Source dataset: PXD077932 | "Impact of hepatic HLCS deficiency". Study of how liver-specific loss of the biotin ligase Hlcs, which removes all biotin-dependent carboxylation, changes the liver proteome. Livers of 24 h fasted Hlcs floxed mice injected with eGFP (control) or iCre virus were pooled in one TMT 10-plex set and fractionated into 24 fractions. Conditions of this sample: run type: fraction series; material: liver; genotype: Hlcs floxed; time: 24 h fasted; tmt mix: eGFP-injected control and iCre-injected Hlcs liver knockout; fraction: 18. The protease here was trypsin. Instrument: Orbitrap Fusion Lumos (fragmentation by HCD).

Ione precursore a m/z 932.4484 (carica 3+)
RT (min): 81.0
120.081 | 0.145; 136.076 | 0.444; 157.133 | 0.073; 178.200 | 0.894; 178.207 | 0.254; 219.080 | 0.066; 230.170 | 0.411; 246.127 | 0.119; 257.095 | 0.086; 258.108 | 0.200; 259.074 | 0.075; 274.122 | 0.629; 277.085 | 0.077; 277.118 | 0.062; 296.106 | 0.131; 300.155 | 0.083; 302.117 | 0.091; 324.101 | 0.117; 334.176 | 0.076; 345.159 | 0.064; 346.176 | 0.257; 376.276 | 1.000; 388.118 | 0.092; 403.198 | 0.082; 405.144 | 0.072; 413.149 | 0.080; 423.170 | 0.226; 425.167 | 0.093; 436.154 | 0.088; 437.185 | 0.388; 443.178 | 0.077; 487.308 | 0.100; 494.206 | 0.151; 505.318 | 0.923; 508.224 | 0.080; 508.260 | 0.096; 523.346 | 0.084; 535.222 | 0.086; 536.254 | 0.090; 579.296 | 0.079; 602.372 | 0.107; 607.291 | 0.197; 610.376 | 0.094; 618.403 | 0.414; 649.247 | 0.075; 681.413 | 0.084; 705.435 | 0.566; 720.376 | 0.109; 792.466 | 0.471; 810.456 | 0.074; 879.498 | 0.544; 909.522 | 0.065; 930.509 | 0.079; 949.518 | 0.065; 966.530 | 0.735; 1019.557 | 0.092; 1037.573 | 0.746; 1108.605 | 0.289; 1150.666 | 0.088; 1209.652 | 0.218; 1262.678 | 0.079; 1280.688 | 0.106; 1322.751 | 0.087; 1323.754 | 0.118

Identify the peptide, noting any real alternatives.
LC[Carbamidomethyl]YVALDFEQEM[Oxidation]ATAASSSSLEK[TMT6plex] - confident, 99%

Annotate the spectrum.
- 120.081: immonium F
- 136.076: immonium Y
- 219.080: int(M[Oxidation]A)
- 230.170: whole tag
- 246.127: a2
- 258.108: int(EQ)
- 259.074: int(EM[Oxidation]-18)
- 274.122: b2
- 277.085: int(EM[Oxidation])
- 277.118: int(FE)
- 296.106: int(C[Carbamidomethyl]Y-28)
- 300.155: int(ALD)
- 324.101: int(C[Carbamidomethyl]Y)
- 334.176: int(YVA)
- 376.276: y1
- 405.144: int(QEM[Oxidation])
- 423.170: int(C[Carbamidomethyl]YV)
- 437.185: b3
- 487.308: y2-18
- 494.206: int(C[Carbamidomethyl]YVA)
- 505.318: y2
- 508.260: a4
- 536.254: b4
- 579.296: a5
- 607.291: b5
- 618.403: y3
- 705.435: y4
- 720.376: b6
- 792.466: y5
- 879.498: y6
- 966.530: y7
- 1019.557: y8-18
- 1037.573: y8
- 1108.605: y9
- 1209.652: y10
- 1262.678: y11-18
- 1280.688: y11

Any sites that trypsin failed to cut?
Missed sites: 0.

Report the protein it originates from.
Actin, cytoplasmic 2 (Actg1, P63260), residues 216 to 238 (other genes whose proteins hold it: 1).